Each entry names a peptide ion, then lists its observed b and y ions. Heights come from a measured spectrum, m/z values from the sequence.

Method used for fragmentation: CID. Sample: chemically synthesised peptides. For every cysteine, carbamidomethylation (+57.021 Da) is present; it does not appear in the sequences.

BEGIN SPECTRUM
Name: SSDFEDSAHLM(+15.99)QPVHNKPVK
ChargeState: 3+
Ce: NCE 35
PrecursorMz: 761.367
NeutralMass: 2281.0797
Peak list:
236.168:1 y4(2+)
246.181:1 y2
290.098:15 b3
293.190:1 y5(2+)
343.234:8 y3
361.719:2 y6(2+)
411.253:2 y7(2+)
437.167:6 b4
459.780:10 y8(2+)
471.329:4 y4
488.686:2 b9(2+)
523.809:2 y9(2+)
545.228:2 b10(2+)
566.209:9 b5
585.372:7 y5
597.327:12 y10(2+)
653.869:15 y11(2+)
681.236:7 b6
682.775:16 b12(2+)
722.398:54 y12(2+)
722.431:54 y6
731.301:6 b13(2+)
768.268:1 b7
780.835:2 b14(2+)
801.433:48 y14(2+)
821.499:5 y7
839.305:4 b8
849.365:3 b15(2+)
858.946:88 y15(2+)
906.386:6 b16(2+)
918.552:18 y8
923.467:100 y16(2+)
970.434:14 b17(2+)
976.364:11 b9
1046.611:14 y9
1089.448:8 b10
1098.031:1 y19(2+)
1193.646:2 y10
1236.484:3 b11
1306.730:2 y11
1364.542:4 b12
1443.789:1 y12
1560.663:1 b14
1811.765:1 b16
END SPECTRUM

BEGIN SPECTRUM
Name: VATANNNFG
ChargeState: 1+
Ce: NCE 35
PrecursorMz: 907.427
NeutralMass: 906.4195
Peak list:
272.160:1 b3
337.151:1 y3
343.198:3 b4
451.194:5 y4
457.241:8 b5
565.237:24 y5
571.283:15 b6
636.274:22 y6
685.326:38 b7
737.321:74 y7
808.358:3 y8
832.395:100 b8
END SPECTRUM

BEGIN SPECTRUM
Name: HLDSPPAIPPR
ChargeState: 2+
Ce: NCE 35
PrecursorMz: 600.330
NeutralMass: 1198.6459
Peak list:
175.119:3 y1
251.150:38 b2
272.172:3 y2
277.176:2 y5(2+)
324.161:1 b6(2+)
366.177:15 b3
369.224:44 y3
374.229:4 y7(2+)
416.222:1 b8(2+)
417.745:2 y8(2+)
453.209:24 b4
464.748:2 b9(2+)
475.259:1 y9(2+)
482.309:4 y4
513.274:2 b10(2+)
550.262:4 b5
553.346:2 y5
647.315:2 b6
650.398:7 y6
718.352:3 b7
747.451:51 y7
831.436:39 b8
834.483:44 y8
928.489:2 b9
949.510:100 y9
1025.542:2 b10
1062.594:17 y10
END SPECTRUM

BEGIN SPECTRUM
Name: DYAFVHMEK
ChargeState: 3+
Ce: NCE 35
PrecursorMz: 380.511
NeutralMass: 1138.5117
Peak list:
147.113:1 y1
204.102:1 y3(2+)
272.631:1 y4(2+)
276.155:1 y2
279.098:10 b2
322.165:4 y5(2+)
350.135:1 b3
395.699:12 y6(2+)
407.196:1 y3
431.218:100 y7(2+)
497.203:1 b4
497.210:1 b8(2+)
512.750:2 y8(2+)
544.255:1 y4
596.271:1 b5
643.323:1 y5
733.330:1 b6
790.392:1 y6
861.429:1 y7
864.371:1 b7
END SPECTRUM

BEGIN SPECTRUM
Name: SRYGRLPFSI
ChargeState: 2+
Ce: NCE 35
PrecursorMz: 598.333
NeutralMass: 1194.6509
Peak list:
219.134:18 y2
244.140:22 b2
310.667:33 b5(2+)
366.202:4 y3
367.209:10 b6(2+)
395.235:1 y7(2+)
407.204:44 b3
415.735:3 b7(2+)
463.255:38 y4
464.225:9 b4
476.766:3 y8(2+)
489.269:34 b8(2+)
532.785:85 b9(2+)
554.817:7 y9(2+)
576.339:31 y5
620.326:11 b5
732.440:4 y6
733.410:8 b6
789.462:28 y7
830.463:1 b7
952.525:100 y8
977.532:2 b8
1064.564:1 b9
1108.626:1 y9
END SPECTRUM